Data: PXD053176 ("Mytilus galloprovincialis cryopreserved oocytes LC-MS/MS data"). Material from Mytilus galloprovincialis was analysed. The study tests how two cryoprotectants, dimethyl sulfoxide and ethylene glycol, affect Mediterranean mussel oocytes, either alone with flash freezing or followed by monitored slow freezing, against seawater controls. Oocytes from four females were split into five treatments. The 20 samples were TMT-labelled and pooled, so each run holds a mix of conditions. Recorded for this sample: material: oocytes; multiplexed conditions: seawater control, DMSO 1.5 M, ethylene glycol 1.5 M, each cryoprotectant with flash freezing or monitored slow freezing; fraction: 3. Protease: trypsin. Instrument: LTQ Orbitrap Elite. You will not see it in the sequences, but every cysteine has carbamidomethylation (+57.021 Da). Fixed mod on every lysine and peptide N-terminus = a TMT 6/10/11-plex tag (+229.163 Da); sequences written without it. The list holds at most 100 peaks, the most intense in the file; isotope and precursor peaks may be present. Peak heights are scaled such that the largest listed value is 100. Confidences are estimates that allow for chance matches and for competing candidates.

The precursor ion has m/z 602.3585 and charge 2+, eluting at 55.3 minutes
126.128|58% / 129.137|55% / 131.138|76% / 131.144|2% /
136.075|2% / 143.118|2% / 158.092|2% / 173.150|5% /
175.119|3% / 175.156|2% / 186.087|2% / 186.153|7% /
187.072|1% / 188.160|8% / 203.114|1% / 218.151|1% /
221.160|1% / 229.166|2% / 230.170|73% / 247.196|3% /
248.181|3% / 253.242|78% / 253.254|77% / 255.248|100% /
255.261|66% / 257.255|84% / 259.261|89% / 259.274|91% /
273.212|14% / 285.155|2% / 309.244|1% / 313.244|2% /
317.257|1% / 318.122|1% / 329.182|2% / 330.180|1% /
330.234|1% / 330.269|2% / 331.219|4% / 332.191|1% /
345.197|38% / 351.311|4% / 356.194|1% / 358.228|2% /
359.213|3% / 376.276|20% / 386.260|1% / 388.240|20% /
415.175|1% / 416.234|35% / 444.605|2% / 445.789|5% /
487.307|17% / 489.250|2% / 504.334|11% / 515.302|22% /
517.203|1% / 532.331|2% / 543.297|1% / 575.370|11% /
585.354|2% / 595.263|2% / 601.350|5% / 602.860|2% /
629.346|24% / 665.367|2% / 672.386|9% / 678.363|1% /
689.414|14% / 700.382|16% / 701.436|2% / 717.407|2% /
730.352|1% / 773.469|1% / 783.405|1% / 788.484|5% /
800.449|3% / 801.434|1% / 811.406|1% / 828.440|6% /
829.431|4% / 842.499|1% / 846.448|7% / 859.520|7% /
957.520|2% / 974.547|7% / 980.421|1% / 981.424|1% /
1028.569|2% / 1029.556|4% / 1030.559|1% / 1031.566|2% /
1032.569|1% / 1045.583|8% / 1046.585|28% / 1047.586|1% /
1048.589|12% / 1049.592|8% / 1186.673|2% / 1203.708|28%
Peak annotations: y1 +K (376.28); y2 +Q (504.33); y3 +A (575.37); y4 +N (689.41); y5 +V (788.48); y6 +A (859.52); b1 +D (345.20); b2 +A (416.23); b3 +V (515.30); b4 +N (629.35); b5 +A (700.38); b6 +Q (828.44); y4-17 (672.39); y6-17 (842.50); b6-17 (811.41); a2 (388.24); a3 (487.31); a4 (601.35); a6 (800.45); precursor (1203.71); internal-AVN (285.16); internal-AVNA (356.19); intact tag (230.17); tag reporter (126.13); tag reporter (129.14); tag reporter (131.14); tag reporter (131.14)
Ranking: {"DAVNAQK": "99%"}
Modified residues: only the fixed ones; Molecular formula: C46[13C]8H92N12[15N]2O16; Monoisotopic mass: 1202.7025 Da; Precursor mass error: -0.0 ppm; Explained intensity: 41%; Bond coverage: 6 of 6; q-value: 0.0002; Source protein: MOSC domain-containing protein (MGAL_10B036035, A0A8B6EAM6); Taxon: Mytilus galloprovincialis; Observed mass: 1202.702 Da